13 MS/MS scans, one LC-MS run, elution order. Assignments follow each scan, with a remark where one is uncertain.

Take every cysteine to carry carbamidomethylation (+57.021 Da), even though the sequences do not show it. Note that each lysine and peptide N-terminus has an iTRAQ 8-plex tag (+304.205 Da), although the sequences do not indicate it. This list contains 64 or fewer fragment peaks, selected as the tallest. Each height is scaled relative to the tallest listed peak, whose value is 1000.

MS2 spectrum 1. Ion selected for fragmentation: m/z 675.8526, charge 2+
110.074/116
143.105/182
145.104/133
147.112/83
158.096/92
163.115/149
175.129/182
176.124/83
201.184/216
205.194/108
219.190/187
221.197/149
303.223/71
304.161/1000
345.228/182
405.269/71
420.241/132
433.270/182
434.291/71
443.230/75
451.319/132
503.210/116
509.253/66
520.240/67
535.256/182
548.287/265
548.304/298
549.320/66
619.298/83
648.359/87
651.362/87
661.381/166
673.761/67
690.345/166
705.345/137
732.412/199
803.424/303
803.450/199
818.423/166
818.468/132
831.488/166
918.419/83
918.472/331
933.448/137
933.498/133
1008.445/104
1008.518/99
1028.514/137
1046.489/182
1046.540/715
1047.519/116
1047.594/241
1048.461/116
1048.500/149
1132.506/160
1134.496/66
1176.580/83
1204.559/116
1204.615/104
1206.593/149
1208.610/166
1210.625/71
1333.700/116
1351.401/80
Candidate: QDIAVTDER - 80%; alternatively something else - 20%
Fragment assignments: y2 (304.16), y4 (520.24), y5 (619.30), y6 (690.35), y7 (803.42), b1 (433.27), b2 (548.30), b3 (661.38), b4 (732.41), b5 (831.49), y4-NH3 (503.21), a1 (405.27)

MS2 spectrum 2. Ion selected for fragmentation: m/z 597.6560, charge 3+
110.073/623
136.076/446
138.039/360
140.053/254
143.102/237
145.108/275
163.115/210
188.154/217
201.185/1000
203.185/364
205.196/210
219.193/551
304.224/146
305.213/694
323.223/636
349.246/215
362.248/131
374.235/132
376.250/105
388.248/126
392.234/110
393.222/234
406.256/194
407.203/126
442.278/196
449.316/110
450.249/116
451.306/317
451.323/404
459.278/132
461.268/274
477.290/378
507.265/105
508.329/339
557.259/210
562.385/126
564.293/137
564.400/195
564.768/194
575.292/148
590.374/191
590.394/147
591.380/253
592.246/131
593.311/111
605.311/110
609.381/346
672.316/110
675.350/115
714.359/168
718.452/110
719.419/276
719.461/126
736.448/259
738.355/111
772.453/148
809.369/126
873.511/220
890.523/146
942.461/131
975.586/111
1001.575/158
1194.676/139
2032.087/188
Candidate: no confident match

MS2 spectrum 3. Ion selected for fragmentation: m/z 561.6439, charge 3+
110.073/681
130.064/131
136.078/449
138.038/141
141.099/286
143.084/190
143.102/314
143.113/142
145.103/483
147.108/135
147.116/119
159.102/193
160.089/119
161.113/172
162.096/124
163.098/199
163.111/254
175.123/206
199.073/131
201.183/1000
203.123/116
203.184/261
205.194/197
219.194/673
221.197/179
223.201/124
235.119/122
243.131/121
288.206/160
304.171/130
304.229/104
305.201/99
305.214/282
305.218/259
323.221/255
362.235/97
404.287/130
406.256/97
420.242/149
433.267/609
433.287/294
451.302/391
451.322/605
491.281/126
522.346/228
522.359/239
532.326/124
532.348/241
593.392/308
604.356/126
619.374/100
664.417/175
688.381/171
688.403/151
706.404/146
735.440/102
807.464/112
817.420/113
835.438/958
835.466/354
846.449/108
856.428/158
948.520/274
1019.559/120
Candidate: no reliable match

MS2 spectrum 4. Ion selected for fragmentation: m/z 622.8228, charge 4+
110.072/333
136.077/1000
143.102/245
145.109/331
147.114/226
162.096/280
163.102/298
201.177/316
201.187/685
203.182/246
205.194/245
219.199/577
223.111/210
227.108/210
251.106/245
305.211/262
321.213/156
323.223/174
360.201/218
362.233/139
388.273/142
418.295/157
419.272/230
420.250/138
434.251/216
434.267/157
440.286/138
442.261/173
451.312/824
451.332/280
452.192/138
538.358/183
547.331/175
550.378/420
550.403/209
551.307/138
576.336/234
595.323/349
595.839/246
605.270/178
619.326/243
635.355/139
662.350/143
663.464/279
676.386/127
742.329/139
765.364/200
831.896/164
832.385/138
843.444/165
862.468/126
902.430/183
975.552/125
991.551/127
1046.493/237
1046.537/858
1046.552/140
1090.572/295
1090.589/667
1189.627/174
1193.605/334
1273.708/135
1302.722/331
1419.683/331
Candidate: SEEVIDIVVESMRDMK - 20%; alternatively TAAGGGSGSGTSTANDEVVNK - 10%; alternatively something else - 70%
More than one sequence is compatible with the scan.
Fragment assignments under the best match: y1 (451.31), b5 (862.47), b7 (1090.59), cleaved tag (305.21)

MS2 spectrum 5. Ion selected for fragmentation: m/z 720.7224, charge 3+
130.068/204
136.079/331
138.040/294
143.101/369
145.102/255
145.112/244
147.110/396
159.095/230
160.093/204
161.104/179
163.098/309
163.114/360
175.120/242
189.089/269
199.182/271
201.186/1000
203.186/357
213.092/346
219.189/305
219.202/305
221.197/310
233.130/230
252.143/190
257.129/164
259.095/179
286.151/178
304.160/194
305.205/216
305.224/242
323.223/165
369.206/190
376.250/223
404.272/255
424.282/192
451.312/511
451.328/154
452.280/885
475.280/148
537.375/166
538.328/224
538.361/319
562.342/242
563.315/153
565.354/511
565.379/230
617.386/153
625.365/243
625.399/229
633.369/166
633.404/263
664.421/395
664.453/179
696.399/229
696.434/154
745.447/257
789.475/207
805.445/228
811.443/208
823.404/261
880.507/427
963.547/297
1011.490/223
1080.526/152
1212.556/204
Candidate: FLVTDTVDGPDASSK - 80%; alternatively something else - 20%
Fragment assignments: y1 (451.31), y2 (538.36), y5 (811.44), b1 (452.28), b2 (565.35), b3 (664.42), b5 (880.51), b6-H2O (963.55), a1 (424.28), a2 (537.38)

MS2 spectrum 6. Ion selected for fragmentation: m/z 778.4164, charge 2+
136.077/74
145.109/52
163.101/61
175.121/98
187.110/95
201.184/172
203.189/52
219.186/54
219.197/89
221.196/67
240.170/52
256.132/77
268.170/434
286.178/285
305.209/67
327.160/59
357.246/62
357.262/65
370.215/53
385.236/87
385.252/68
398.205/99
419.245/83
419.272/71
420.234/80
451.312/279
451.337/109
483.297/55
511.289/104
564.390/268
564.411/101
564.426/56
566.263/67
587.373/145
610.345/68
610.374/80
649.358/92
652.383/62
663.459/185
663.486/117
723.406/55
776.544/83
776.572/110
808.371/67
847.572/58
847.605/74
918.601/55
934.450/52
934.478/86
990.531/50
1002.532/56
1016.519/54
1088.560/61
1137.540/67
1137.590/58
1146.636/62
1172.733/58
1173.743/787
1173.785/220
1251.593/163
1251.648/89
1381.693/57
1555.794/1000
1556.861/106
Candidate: NMVVIEFEDR - 55%; alternatively something else - 45%
Fragment assignments: y1 (175.12), y4 (566.26), y6 (808.37), y9 (1137.54), b1 (419.25), b3 (649.36), b9 (1381.69), precursor (1555.79), cleaved tag (305.21)

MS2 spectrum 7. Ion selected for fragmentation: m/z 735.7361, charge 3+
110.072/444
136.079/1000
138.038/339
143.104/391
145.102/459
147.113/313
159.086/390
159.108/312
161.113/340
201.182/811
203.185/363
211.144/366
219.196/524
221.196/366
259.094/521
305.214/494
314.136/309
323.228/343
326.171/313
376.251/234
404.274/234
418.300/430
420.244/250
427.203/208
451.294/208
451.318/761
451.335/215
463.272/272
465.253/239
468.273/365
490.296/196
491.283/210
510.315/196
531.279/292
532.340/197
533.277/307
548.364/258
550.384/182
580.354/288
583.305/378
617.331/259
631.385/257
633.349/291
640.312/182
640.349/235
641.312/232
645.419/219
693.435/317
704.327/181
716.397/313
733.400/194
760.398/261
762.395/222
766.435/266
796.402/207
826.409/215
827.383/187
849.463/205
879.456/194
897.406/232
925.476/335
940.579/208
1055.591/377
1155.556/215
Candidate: VNDSHNGNHAGPLHK - 30%; alternatively something else - 70%
Fragment assignments: y1 (451.32), b1 (404.27), b3 (633.35), b9(2+) (640.31), b11(2+) (704.33), immonium H (110.07), cleaved tag (305.21)

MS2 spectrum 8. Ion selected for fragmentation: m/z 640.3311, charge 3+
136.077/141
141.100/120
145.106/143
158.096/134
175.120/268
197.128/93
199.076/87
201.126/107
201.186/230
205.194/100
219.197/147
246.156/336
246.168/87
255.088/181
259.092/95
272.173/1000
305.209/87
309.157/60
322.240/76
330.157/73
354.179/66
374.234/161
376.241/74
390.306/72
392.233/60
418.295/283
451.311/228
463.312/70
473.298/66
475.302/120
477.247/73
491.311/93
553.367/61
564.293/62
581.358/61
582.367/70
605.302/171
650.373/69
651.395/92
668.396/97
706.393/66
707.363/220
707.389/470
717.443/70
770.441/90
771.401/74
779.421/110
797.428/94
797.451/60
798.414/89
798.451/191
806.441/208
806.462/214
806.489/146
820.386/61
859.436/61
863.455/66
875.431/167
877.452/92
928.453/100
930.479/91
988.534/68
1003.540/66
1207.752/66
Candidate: none found

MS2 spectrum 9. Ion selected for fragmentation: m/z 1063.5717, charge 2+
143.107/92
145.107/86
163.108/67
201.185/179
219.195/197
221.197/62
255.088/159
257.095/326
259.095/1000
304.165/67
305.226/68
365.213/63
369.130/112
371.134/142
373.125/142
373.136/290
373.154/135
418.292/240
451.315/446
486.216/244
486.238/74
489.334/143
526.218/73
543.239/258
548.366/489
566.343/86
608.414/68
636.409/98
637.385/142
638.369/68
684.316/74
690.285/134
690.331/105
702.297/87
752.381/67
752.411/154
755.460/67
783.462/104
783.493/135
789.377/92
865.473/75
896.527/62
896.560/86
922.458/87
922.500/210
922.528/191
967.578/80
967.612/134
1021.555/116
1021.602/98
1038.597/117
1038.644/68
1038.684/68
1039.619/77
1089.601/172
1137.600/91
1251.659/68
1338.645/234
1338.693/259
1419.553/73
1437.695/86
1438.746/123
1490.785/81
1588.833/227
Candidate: unknown

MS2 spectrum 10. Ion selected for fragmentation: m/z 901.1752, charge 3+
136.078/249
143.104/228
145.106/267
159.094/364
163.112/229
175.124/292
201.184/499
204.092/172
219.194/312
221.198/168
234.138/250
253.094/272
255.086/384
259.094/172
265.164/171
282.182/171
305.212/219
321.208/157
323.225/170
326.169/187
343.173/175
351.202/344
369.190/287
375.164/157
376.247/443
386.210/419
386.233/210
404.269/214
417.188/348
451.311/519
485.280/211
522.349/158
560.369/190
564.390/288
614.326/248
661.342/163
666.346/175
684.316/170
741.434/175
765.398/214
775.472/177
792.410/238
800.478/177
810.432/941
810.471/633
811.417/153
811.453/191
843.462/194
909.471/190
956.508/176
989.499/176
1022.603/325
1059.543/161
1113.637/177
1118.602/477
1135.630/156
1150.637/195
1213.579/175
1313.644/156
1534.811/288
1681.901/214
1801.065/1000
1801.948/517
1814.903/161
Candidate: no confident match

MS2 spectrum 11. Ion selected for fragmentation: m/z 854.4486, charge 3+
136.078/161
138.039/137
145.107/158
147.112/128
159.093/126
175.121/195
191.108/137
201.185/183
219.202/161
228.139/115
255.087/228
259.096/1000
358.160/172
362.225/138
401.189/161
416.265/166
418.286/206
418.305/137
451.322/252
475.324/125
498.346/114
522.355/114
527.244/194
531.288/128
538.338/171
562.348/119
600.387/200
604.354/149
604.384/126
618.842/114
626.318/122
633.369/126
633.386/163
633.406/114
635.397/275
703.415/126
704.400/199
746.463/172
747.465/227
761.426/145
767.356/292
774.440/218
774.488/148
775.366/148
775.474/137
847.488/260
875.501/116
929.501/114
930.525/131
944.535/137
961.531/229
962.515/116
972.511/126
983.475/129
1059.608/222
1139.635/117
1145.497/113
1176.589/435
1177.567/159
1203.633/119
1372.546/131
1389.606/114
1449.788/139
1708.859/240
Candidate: LTNLPSLNDIGFEQDAILQR - 80%; alternatively something else - 20%
Fragment assignments: y1 (175.12), y3 (416.27), y5 (600.39), y8 (972.51), y10 (1176.59), b3 (633.39), b4 (746.46)

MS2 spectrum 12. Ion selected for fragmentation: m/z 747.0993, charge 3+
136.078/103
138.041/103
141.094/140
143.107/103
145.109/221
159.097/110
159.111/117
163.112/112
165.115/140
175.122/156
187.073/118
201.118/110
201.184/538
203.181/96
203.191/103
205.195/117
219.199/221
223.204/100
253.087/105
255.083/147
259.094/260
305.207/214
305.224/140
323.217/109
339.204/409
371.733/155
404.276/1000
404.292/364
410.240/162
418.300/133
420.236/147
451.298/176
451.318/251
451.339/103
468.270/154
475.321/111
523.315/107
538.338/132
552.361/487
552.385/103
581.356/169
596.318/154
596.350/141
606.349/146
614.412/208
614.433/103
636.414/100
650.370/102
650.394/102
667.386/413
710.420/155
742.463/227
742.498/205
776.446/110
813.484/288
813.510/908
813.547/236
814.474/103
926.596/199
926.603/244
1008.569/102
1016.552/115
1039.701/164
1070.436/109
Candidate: no peptide assigned

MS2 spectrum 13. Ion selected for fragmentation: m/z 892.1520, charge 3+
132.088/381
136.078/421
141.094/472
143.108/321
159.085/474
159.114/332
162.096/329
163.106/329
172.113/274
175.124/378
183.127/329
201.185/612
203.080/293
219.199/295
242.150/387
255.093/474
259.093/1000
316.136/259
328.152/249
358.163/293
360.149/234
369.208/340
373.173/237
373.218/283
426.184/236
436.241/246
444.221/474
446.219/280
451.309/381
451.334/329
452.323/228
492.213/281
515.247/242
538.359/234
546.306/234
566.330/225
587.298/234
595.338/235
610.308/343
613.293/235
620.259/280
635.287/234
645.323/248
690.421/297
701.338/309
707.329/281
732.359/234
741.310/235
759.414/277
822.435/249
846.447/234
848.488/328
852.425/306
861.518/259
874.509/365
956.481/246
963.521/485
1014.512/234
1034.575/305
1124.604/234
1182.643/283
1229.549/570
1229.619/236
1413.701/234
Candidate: unidentified

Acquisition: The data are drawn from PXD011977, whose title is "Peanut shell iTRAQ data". The biological material was derived from Arachis hypogaea. Conditions of this sample: run type: fraction series; material: shell; extract: high-pH reversed-phase peptide fraction; itraq channels: mixed treatment conditions. Digestion protease: trypsin. Measured on TripleTOF 5600.